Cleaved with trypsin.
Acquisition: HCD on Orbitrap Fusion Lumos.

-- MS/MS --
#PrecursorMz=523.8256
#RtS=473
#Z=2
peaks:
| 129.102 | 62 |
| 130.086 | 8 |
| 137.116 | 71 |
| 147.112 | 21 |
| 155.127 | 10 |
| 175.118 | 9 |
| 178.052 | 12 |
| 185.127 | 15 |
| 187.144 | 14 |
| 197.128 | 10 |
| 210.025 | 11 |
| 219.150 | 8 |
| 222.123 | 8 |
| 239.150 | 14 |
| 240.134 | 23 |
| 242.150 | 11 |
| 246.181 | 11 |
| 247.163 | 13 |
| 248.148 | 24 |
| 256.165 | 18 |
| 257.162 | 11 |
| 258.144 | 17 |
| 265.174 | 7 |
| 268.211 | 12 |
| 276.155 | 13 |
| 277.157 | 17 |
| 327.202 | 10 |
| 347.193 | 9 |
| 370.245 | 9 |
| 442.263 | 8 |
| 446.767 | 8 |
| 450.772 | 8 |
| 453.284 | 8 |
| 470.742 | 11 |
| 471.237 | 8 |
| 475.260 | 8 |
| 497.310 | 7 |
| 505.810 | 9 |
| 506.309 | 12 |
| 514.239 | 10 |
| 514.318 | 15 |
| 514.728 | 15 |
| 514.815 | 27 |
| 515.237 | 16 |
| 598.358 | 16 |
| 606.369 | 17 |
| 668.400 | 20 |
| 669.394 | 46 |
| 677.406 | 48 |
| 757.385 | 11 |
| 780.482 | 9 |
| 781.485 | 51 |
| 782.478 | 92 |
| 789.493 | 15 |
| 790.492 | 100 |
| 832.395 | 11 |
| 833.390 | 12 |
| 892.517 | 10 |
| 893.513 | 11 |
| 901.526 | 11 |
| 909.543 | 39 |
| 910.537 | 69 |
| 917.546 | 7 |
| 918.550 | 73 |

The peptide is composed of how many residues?
Residues: 8.

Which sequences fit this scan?
K[+8.0142]QLR[+10.0083]NPHK[+8.0142] 98%

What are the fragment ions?
y1-H2O 137.116
y1 155.127
b2-H2O 247.163
b2-NH3 248.148
b2 265.174
b7(2+) 446.767
y5 669.394
y6 782.478
y7-NH3 893.513
y7 910.537